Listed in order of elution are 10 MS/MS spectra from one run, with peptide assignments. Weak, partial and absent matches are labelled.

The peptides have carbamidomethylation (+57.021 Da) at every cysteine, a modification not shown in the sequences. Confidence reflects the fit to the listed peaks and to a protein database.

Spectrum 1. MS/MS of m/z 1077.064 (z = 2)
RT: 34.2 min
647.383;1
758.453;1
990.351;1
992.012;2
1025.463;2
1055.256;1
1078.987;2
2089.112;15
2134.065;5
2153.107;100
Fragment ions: 647.383: y5+, 758.453: y6-NH3+, 2153.107: precursor+
Match: TAHM[Oxidation]TVNVQGPPEKPVIYR (prob. 0.60)
Observed mass: 2152.113 Da

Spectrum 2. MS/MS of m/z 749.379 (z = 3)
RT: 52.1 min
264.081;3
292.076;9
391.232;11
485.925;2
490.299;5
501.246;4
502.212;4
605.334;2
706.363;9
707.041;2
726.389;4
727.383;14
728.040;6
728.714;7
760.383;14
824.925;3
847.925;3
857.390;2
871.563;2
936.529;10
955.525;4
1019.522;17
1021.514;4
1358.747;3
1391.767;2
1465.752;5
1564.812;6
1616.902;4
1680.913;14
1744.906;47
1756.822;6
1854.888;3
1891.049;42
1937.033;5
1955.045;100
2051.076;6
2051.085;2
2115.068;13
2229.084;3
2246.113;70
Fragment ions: 391.232: y3+, 490.299: y4+, 605.334: y5+, 1019.522: y9+, 760.383: y13++, 1744.906: y15+, 1955.045: y17+, 2115.068: y18+, 292.076: b2+, 502.212: b4+, 1756.822: b15+, 955.525: y9-CH4SO+, 1680.913: y15-CH4SO+, 1891.049: y17-CH4SO+, 1937.033: y17-H2O+, 2051.076: y18-CH4SO+, 264.081: a2+, 728.040: precursor-CH4SO+++, 2246.113: precursor+, 501.246: int. KPM[Oxidation]Q, 726.389: int. PKPM[Oxidation]QK
Match: MCPLPKPM[Oxidation]QKPGM[Oxidation]IDVPFK (prob. 0.90)
Observed mass: 2245.115 Da

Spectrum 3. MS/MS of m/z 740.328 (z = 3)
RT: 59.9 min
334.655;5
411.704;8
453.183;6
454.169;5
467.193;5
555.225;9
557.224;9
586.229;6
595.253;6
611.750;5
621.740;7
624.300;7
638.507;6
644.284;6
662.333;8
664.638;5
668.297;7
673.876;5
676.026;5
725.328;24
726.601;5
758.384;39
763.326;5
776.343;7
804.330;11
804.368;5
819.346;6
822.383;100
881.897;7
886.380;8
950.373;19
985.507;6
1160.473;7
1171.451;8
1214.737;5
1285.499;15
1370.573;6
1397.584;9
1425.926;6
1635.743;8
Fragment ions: 454.169: y3+, 555.225: y4+, 668.297: y5+, 334.655: y5++, 725.328: y6+, 822.383: y7+, 411.704: y7++, 819.346: b7+, 950.373: b8+, 557.224: b9++, 1397.584: b12+, 776.343: b14++, 758.384: y7-CH4SO+, 804.368: y7-H2O+, 985.507: y9-CH4SO+, 886.380: b8-CH4SO+
Match: M[Oxidation]HSINGYMYGNLPGLTM[Oxidation]CK (prob. 0.75); else MHSINGYM[Oxidation]YGNLPGLTM[Oxidation]CK (prob. 0.10)
The site of the modification is ambiguous.
Observed mass: 2217.962 Da

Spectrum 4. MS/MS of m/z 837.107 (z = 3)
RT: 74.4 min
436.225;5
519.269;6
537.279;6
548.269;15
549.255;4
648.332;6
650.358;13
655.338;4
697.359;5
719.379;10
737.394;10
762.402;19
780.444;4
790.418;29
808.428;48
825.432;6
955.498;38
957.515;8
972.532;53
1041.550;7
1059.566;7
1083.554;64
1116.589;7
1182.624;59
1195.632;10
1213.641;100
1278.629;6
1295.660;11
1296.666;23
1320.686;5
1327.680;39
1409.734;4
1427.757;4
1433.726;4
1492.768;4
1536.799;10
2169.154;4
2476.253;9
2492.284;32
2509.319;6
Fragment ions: 548.269: y5+, 762.402: y7+, 972.532: y9+, 1059.566: y10+, 1116.589: y11+, 1213.641: y12+, 1327.680: y13+, 436.225: b4+, 537.279: b5+, 650.358: b6+, 737.394: b7+, 808.428: b8+, 955.498: b9+, 1083.554: b10+, 1182.624: b11+, 1296.666: b12+, 697.359: b13++, 1041.550: y10-H2O+, 1195.632: y12-H2O+, 655.338: y13-H2O++, 1409.734: y14-NH3+, 1536.799: y15-H2O+, 2169.154: y21-H2O+, 519.269: b5-H2O+, 719.379: b7-H2O+, 790.418: b8-H2O+, 1433.726: b14-NH3+
Match: HNALTLSAFQVNPGSPITINTEGK (prob. 0.99)
Observed mass: 2508.299 Da

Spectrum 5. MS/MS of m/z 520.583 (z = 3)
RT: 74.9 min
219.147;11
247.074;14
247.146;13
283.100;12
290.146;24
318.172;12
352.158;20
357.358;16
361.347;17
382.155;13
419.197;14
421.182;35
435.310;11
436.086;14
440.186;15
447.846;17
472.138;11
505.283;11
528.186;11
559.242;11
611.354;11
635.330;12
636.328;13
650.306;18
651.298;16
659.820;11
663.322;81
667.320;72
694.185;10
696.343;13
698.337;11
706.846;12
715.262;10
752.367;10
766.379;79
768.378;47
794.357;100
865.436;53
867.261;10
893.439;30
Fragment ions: 290.146: y2+, 421.182: y3+, 667.320: y5+, 766.379: y6+, 706.846: y11++, 419.197: b3+, 663.322: b5+, 794.357: b6+, 893.439: b7+, 650.306: y5-NH3+, 698.337: y11-NH3++, 635.330: a5+, 865.436: a7+, 247.074: int. MD
Match: FDRPFMVFVMDR (prob. 0.90)
Observed mass: 1558.727 Da

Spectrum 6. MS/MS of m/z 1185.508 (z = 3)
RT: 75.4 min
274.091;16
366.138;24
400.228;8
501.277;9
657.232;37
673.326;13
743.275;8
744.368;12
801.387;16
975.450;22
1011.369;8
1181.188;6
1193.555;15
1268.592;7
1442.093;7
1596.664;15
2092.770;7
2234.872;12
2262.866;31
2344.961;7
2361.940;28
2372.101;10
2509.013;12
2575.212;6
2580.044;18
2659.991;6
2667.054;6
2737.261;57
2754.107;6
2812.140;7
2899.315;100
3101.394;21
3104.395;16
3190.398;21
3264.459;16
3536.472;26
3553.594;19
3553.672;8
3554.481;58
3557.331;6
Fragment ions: 400.228: y3+, 501.277: y4+, 673.326: y6+, 744.368: y7+, 801.387: y8+, 975.450: y10+, 1193.555: y12+, 743.275: b7+, 1011.369: b19++, 2092.770: b20+, 2262.866: b22+, 2361.940: b23+, 2509.013: b24+, 2580.044: b25+, 2667.054: b26+, 2754.107: b27+, 2234.872: a22+, 3554.481: precursor+
Match: HDTGCTAGSGM[Oxidation]DSM[Oxidation]GVFYDAGLVFASSGAGDTPQR (prob. 0.90)
Observed mass: 3553.502 Da

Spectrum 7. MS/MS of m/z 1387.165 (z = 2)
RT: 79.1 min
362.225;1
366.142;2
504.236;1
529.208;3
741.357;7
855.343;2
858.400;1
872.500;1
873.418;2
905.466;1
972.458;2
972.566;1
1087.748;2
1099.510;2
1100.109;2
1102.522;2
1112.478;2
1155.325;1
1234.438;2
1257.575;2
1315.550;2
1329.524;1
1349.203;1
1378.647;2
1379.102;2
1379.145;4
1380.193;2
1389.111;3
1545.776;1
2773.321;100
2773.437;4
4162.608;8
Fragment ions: 1545.776: y15+, 741.357: b6+, 1099.510: b9+, 873.418: y8-H2O+, 1102.522: y10-H2O+, 1378.647: precursor-NH3++, 2773.321: precursor+, 1379.145: precursor-NH3++ iso1
Match: FLYM[Oxidation]AVMVQEPTGGITQEAEMANVK (prob. 0.55)
Observed mass: 2772.315 Da

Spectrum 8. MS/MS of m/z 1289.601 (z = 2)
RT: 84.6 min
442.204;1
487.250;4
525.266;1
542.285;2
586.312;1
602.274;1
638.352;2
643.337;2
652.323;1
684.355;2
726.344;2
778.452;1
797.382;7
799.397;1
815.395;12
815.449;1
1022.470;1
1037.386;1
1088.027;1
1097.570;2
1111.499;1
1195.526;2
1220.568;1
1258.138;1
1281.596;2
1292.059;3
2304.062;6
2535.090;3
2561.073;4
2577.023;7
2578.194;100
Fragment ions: 487.250: y5+, 586.312: y6+, 643.337: y7+, 815.395: b8+, 797.382: b8-H2O+, 2578.194: precursor+
Match: AAMPTETIPALTDNMFCAGVPEGGK (prob. 0.60)
Observed mass: 2577.187 Da

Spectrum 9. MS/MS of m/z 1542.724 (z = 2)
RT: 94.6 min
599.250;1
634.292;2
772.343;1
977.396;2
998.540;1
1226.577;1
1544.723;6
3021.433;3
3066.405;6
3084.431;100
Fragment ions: 772.343: y6+, 634.292: b6+, 977.396: b9-NH3+, 3084.431: precursor+
Match: QSAM[Oxidation]SIM[Oxidation]NVFYPAGASGLNDLIADEYFK (prob. 0.60)
Observed mass: 3083.433 Da

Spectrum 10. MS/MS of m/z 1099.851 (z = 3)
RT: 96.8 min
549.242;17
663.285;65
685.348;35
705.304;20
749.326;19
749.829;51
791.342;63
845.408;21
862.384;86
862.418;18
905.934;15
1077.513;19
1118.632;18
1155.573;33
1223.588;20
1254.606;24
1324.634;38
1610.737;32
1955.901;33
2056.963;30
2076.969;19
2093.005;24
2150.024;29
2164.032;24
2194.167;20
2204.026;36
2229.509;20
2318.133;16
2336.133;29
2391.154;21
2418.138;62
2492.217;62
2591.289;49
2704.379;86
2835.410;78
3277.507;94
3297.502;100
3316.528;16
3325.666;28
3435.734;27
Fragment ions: 549.242: y4+, 663.285: y5+, 791.342: y6+, 862.384: y7+, 1223.588: y10+, 1324.634: y11+, 685.348: b7+, 1610.737: b15+, 1955.901: b18-H2O+, 2056.963: b19-H2O+, 2204.026: b20-H2O+, 2418.138: b22-H2O+
Match: AAVSDQLDNTYTM[Oxidation]ALLSYTFTLAQNQDMR (prob. 0.90)
Observed mass: 3296.531 Da

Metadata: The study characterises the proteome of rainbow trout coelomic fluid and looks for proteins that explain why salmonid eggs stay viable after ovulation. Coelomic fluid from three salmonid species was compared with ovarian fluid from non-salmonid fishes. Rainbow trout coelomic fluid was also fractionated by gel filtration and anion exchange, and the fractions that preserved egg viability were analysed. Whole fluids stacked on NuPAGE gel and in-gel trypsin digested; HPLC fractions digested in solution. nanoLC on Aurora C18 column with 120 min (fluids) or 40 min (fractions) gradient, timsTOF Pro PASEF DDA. Enzymatic digestion was performed using trypsin. What were the spectra measured on? timsTOF Pro.